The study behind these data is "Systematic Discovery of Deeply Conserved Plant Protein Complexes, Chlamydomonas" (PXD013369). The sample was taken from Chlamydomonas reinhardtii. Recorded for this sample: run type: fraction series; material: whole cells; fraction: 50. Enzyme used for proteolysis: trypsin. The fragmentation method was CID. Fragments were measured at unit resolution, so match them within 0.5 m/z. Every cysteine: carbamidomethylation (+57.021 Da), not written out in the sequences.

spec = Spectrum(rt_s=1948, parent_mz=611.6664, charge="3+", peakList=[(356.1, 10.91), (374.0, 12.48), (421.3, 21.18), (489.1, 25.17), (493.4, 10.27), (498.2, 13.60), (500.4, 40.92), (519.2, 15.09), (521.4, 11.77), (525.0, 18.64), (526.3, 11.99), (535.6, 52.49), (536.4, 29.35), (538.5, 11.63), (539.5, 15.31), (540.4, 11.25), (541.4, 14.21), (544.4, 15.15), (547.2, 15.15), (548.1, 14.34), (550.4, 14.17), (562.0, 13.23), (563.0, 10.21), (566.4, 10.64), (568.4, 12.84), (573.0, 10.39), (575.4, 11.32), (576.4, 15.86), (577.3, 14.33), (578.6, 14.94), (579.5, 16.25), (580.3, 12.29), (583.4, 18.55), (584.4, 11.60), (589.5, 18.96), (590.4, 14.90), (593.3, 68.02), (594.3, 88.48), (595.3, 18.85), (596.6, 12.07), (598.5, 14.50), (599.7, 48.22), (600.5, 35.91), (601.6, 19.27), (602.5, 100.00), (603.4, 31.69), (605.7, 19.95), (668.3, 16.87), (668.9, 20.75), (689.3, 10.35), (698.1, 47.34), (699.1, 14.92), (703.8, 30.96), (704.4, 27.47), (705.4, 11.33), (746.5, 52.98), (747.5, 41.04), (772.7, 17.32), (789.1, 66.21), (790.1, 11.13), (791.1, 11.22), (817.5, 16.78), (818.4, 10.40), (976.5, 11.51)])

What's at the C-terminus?
Arginine, written R.

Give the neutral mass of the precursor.
Neutral mass = 3 × (m/z − 1.00728) = 1831.977 Da.

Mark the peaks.
421.3 -> y3; 498.2 -> b5; 536.4 -> y4; 544.4 -> b11++; 562.0 -> y10++; 593.3 -> b12++; 698.1 -> b14-H2O++; 703.8 -> y13++; 746.5 -> y6; 789.1 -> y15++; 817.5 -> y7; 818.4 -> y7 M+1

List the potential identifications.
1. QQGLAGRPAHAPIDVFR - strong, 95%

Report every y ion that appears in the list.
y3, y4, y6, y7, y10, y13 and y15.